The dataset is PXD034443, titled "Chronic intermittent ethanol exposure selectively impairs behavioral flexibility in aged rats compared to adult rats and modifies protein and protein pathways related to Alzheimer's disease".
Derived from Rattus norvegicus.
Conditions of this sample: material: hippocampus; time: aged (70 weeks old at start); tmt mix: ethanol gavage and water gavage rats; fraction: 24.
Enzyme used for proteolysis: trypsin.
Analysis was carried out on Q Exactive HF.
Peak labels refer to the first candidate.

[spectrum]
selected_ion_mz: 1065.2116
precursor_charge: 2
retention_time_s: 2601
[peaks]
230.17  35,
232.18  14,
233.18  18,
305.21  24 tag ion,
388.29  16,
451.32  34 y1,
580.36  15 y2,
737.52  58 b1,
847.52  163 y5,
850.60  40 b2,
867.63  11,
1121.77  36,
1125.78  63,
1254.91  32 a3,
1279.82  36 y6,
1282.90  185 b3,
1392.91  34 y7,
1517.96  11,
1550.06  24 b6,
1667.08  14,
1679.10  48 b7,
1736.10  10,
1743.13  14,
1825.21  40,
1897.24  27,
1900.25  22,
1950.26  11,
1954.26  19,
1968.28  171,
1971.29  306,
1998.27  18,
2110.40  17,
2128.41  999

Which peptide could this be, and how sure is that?
[+304.2071]-K[+304.2071]LK[+304.2071]PGLEK[+304.2071] 0.99

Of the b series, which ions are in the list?
b1, b2, b3, b6 and b7.

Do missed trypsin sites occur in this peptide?
The sequence shows 1: after K1.